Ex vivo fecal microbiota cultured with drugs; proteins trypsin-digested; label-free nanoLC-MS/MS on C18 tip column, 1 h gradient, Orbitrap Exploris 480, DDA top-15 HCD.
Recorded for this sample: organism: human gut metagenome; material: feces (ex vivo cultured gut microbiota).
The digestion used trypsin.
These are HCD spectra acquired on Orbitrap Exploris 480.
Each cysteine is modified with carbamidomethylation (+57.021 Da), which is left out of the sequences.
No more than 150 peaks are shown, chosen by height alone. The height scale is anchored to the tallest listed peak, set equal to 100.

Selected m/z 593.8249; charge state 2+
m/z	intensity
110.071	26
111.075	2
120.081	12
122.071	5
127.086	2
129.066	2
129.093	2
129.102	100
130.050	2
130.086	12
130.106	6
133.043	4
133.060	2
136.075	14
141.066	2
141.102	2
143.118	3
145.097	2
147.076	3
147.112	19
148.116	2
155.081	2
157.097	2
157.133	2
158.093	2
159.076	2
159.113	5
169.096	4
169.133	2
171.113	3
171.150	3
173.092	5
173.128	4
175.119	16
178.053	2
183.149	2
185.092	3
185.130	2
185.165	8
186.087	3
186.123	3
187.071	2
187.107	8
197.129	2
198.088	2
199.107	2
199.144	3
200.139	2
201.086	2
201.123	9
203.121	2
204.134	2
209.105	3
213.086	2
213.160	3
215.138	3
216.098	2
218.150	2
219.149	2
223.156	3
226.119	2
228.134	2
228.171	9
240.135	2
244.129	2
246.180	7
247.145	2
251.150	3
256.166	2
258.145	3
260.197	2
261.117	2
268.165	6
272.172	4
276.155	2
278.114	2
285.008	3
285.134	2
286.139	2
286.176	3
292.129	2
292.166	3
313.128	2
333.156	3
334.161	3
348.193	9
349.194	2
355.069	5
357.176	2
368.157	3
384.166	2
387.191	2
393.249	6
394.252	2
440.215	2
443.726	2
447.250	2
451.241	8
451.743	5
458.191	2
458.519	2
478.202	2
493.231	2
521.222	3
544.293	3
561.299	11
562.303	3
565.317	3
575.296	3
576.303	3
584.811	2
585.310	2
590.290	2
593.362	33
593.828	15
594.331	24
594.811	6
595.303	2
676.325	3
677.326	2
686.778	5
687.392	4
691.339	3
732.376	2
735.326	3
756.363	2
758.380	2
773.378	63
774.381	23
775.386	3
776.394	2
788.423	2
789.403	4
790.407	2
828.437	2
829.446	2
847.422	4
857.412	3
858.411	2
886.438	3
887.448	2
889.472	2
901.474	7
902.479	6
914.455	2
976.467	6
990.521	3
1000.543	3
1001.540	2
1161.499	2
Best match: VSVKPDGTLDR
Confidence: very high
Modifications: none | Calculated mass: 1185.6354 Da | Matched intensity: 27% | Backbone bonds with an ion: 7 of 10 | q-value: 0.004 | Observed mass: 1185.635 Da
Fragment matches:
773.378: y7+
774.381: y7+ M+1
175.119: y1+
593.828: precursor++
561.299: y5+
187.107: b2+
451.241: y8++
901.474: y8+
268.165: b3-H2O+
902.479: y8+ M+1
159.113: a2+
451.743: y8++ M+1
169.096: b2-H2O+
562.303: y5+ M+1
544.293: y10++
286.176: b3+
1000.543: y9+
775.386: y7+ M+2
676.325: y6+
1001.540: y9+ M+1
387.191: y7++
158.093: y1-NH3+
776.394: y7+ M+3
677.326: y6+ M+1
256.166: b5++